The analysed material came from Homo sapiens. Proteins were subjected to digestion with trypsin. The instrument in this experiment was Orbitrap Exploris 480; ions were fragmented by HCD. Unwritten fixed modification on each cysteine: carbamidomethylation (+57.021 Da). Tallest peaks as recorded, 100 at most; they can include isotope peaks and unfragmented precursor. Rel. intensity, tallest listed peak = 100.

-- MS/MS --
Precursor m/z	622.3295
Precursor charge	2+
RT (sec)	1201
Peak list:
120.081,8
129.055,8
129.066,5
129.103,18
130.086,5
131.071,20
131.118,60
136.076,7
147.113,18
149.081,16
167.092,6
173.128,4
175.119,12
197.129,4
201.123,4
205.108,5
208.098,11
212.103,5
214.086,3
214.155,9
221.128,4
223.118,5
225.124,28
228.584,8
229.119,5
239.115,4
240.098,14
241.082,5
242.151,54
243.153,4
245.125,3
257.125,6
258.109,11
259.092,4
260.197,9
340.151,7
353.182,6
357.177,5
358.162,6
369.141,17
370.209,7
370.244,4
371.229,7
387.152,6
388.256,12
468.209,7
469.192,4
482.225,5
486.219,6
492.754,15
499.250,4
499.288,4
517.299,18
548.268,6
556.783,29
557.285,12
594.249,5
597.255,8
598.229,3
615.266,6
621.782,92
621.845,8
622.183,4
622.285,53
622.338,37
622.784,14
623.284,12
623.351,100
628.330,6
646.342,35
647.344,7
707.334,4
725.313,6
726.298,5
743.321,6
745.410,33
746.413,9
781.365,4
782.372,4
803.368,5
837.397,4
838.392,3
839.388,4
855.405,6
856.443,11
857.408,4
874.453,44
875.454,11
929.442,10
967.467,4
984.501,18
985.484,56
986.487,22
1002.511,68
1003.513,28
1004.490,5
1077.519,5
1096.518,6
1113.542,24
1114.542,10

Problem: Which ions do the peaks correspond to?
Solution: 1002.51 y8, 985.48 y8-NH3, 242.15 b2, 874.45 y7, 646.34 y5, 745.41 y6, 556.78 y9-H2O++, 1003.51 y8 M+1, 225.12 b2-NH3, 1113.54 y9-NH3, 986.49 y8-NH3 M+1, 129.10 y1-H2O, 147.11 y1, 517.30 y4, 984.50 y8-H2O, 369.14 int EEQ-H2O, 492.75 y8-H2O++, 240.10 int QE-H2O, 557.29 y9-H2O++ M+1, 388.26 y3, 258.11 int QE, 856.44 y7-H2O, 875.45 y7 M+1, 1114.54 y9-NH3 M+1, 746.41 y6 M+1, 260.20 y2, 214.16 a2, 371.23 y3-NH3, 340.15 int EVE-H2O, 370.21 b3, 647.34 y5 M+1, 257.13 int QQ, 387.15 int EEQ, 628.33 y5-H2O, 486.22 int QEVE, 353.18 b3-NH3, 358.16 int EVE, 241.08 int EE-H2O, 130.09 y1-NH3, 229.12 int EV, 357.18 int QEV, 482.23 b4-NH3, 201.12 int EV-CO, 499.29 y4-H2O, 259.09 int EE, 370.24 y3-H2O, 499.25 b4, 243.15 b2 M+1

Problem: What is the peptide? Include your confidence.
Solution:
- LQQEVEEQLK, probability 0.99

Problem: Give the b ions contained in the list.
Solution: b2, b3 and b4.

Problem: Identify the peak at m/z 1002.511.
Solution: Peak m/z 1002.511 -> y8: the last 8 residues (QEVEEQLK), charge 1+.

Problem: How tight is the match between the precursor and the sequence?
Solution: m/z calculated: 622.3301. Resulting error: -0.9 ppm.